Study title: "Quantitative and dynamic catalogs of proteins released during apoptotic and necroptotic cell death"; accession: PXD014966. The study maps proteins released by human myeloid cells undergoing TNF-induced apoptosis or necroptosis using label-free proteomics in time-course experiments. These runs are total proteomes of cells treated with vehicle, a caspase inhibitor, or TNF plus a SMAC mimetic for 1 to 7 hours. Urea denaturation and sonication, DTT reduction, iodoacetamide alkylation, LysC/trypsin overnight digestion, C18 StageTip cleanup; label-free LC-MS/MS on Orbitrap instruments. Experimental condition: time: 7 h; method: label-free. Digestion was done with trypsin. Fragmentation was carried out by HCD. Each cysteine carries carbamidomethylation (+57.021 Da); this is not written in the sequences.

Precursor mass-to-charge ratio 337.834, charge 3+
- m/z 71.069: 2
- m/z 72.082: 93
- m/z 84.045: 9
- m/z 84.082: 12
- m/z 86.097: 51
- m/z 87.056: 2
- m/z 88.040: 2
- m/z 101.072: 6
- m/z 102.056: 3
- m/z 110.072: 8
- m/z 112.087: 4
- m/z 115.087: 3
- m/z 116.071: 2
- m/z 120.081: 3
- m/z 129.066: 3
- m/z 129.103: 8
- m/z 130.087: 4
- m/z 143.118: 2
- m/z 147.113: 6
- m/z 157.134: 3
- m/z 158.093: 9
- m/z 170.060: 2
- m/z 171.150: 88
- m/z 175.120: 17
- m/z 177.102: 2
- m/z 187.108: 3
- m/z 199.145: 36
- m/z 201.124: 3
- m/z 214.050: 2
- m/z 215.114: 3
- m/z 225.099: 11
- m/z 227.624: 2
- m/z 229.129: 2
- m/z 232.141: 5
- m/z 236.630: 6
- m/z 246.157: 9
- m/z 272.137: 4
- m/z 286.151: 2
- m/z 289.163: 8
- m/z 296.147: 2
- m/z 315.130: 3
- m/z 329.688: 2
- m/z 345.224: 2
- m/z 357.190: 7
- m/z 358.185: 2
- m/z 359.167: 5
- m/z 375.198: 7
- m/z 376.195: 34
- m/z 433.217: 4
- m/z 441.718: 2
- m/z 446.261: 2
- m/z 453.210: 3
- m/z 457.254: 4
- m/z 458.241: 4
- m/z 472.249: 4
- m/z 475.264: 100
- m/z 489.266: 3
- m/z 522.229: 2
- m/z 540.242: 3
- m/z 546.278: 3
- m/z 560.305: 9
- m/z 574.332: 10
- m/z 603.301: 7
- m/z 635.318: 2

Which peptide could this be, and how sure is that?
1. SHLDSPEAR [secure]

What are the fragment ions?
84.045: Imm-E-H2O, 86.097: Imm-L/I, 88.040: Imm-D, 102.056: Imm-E, 110.072: Imm-H, 112.087: Imm-R-NH3, 158.093: y1-NH3, 175.120: y1, 225.099: b2, 227.624: y4-H2O²⁺, 229.129: y2-NH3, 236.630: y4²⁺, 246.157: y2, 357.190: y3-H2O, 375.198: y3, 453.210: b4, 472.249: y4, 522.229: b5-H2O, 540.242: b5

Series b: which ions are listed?
b2, b4 and b5.

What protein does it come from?
RNA-binding protein 42 (RBM42, Q9BTD8), residues 131 to 139.

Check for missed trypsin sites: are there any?
No missed cleavages.